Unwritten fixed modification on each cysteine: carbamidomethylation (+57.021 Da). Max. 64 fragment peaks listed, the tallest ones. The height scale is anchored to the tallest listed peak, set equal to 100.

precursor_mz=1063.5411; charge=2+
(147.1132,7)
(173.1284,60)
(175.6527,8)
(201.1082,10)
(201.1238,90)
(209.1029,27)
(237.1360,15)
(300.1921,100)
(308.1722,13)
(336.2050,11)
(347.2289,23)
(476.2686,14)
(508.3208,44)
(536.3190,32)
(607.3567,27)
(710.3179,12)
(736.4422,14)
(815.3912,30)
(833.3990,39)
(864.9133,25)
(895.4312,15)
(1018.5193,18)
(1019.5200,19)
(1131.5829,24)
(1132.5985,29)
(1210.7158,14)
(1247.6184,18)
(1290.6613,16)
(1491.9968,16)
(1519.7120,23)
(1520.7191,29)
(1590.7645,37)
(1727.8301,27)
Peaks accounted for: 147.1132 [y1], 347.2289 [y3], 476.2686 [y4], 833.3990 [y8], 1018.5193 [y10], 1519.7120 [y15], 1590.7645 [y16], 1727.8301 [y17], 201.1238 [b2], 300.1921 [b3], 536.3190 [b5], 607.3567 [b6], 815.3912 [y8-H2O], 173.1284 [a2], 508.3208 [a5], 209.1029 [int. HA], 237.1360 [int. VH], 308.1722 [int. VHA], 336.2050 [int. VVH], 1019.5200 [y10 iso1], 1520.7191 [y15 iso1]
Best hit: TVVVHAGTDDLGKGGNEESLK (99%)
Molecular formula: C89H148N26O34
Theoretical neutral mass: 2125.0651 Da
Share of listed intensity explained: 77%
Cleavages seen: 10 of 20
Protein match: Superoxide dismutase [Cu-Zn] (MMYC01_207655, A0A175VVE0)
Location: 117-137
Taxon: Madurella mycetomatis
Observed mass: 2125.068 Da
Order not fixed by the main ion series: T1-V2, G7-L11, G12-K13, G14-E17, S19-L20

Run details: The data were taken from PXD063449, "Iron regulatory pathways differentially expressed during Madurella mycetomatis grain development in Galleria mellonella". The sample was prepared from Madurella mycetomatis. Recorded for this sample: strain: MM55; material: mycelia; treatment: iron limitation; time: 7 days; medium: iron-deplete yeast nitrogen base with glucose and glutamine, pH 6.5; extract: SDS lysate, FASP tryptic digest. Protease used: trypsin. Instrument used: Q Exactive. Fragmentation used: HCD.